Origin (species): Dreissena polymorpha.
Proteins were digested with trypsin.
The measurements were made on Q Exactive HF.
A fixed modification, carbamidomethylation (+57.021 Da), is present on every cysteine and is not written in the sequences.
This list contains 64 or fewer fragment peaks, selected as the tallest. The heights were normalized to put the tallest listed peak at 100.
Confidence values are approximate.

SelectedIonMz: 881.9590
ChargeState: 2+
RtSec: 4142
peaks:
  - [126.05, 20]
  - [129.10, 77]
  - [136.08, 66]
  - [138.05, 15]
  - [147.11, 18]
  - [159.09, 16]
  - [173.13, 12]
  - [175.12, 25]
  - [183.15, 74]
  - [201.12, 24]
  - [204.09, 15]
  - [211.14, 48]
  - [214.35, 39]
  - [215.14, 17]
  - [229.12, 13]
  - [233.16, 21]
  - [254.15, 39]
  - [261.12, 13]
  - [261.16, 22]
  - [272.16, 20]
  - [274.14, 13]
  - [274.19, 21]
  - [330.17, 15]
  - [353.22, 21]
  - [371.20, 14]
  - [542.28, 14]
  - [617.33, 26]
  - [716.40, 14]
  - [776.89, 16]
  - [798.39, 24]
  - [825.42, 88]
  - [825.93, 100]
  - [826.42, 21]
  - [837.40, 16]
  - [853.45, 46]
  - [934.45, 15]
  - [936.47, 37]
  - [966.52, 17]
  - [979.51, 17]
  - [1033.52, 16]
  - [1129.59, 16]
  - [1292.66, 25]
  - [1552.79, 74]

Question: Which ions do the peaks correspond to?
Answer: 147.11 is y1; 261.16 is y2; 617.33 is y5; 716.40 is y6; 853.45 is y7; 966.52 is y8; 1129.59 is y9; 1292.66 is y10; 1552.79 is y12; 776.89 is y12(2+); 825.42 is y13(2+); 211.14 is b2; 129.10 is y1-18; 371.20 is y3-18; 183.15 is a2; 201.12 is internal LD-28; 229.12 is internal LD; 261.12 is internal PY; 136.08 is Y immonium; 825.93 is y13(2+)+i

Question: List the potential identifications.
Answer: IPPYYYIHVLDQNK - 0.99

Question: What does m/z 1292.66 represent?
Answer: Ion: y10. m/z: 1292.66. Corresponds to the last 10 residues (YYIHVLDQNK), charge 1+.

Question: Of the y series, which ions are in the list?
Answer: y1, y2, y5, y6, y7, y8, y9, y10, y12 and y13.